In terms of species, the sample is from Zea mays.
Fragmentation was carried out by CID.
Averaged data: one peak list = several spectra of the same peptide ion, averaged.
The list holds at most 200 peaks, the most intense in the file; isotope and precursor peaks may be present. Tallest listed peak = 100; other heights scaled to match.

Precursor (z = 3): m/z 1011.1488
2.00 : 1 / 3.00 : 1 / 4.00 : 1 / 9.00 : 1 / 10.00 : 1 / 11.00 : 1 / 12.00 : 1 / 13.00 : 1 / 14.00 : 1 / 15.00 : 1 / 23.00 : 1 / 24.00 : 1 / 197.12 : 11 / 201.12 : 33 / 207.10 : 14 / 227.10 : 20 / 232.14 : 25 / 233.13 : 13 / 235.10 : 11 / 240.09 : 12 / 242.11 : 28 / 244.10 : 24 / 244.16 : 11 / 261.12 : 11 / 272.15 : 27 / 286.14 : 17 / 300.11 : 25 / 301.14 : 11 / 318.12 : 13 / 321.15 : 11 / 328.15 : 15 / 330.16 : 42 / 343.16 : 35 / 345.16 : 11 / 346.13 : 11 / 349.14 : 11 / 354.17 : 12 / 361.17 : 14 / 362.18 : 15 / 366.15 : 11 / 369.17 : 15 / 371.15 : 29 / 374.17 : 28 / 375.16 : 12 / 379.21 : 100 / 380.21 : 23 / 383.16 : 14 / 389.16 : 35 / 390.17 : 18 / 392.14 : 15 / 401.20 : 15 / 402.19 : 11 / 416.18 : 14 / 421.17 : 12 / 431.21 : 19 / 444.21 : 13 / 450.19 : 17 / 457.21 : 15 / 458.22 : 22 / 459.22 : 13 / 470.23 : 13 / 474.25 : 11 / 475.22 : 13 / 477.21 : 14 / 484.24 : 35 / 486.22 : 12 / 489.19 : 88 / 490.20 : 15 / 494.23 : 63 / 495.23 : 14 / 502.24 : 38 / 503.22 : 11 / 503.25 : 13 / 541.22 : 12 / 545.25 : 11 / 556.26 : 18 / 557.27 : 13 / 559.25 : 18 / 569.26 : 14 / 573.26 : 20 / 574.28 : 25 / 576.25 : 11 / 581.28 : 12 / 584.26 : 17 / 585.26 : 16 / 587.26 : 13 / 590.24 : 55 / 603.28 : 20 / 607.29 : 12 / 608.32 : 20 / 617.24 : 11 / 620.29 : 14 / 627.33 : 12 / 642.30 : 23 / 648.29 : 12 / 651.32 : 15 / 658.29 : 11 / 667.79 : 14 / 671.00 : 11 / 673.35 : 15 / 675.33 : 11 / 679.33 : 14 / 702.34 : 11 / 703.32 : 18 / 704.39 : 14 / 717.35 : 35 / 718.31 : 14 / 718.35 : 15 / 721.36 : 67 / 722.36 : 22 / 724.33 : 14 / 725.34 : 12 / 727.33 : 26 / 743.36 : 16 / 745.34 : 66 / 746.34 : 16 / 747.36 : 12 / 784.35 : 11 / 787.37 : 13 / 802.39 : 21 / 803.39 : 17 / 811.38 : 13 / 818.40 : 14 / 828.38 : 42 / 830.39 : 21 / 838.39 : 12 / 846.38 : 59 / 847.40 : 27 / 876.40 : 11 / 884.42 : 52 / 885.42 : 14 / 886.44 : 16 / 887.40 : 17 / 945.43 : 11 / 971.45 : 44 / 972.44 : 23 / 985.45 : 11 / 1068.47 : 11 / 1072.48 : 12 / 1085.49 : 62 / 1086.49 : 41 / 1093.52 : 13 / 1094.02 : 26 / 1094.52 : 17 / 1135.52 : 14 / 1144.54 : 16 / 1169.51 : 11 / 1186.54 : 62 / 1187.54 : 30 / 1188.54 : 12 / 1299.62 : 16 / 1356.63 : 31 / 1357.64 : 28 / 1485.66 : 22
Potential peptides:
1) ATSELGWTPEFDLVQ(+0.98)GLTNSYNLDFGR (prob. 99%)
Formula: C136H199N33O46
Monoisotopic mass: 3030.4247 Da
Backbone bonds with an ion: 17 of 26
Assignments: 227.10 [internal-PE], 232.14 [y2], 242.11 [b3-H2O], 244.10 [internal-GW], 272.15 [internal-GLT], 286.14 [internal-VQ(+0.98)G], 300.11 [internal-TSE-H2O], 318.12 [internal-TSE], 328.15 [internal-TPE], 330.16 [internal-SEL], 343.16 [internal-NLD], 345.16 [internal-GWT], 361.17 [y6^2], 362.18 [y3-NH3], 371.15 [b4-H2O], 374.17 [internal-PEF], 379.21 [y3], 380.21 [y3+i], 389.16 [b4], 390.17 [b4+i], 392.14 [internal-EFD], 401.20 [internal-Q(+0.98)GLT], 431.21 [internal-TSEL], 474.25 [a5], 475.22 [internal-TPEF], 477.21 [y4-NH3], 484.24 [b5-H2O], 486.22 [y8^2], 489.19 [internal-PEFD], 490.20 [internal-PEFD+i], 494.23 [y4], 495.23 [y4+i], 502.24 [b5], 503.25 [b5+i], 559.25 [b6], 585.26 [y10-NH3^2], 703.32 [y6-H2O], 717.35 [a7], 718.35 [a7+i], 721.36 [y6], 722.36 [y6+i], 727.33 [b7-H2O], 743.36 [y13^2], 745.34 [b7], 746.34 [b7+i], 747.36 [b7+2i], 784.35 [y14-NH3^2], 818.40 [a8], 828.38 [b8-H2O], 846.38 [b8], 847.40 [b8+i], 884.42 [y7], 885.42 [y7+i], 971.45 [y8], 972.44 [y8+i], 1068.47 [y9-NH3], 1072.48 [b10], 1085.49 [y9], 1086.49 [y9+i], 1093.52 [y19^2], 1094.02 [y19^2+i], 1094.52 [y19^2+2i], 1135.52 [y20-NH3^2], 1169.51 [y10-NH3], 1186.54 [y10], 1187.54 [y10+i], 1188.54 [y10+2i], 1299.62 [y11], 1356.63 [y12], 1357.64 [y12+i], 1485.66 [y13]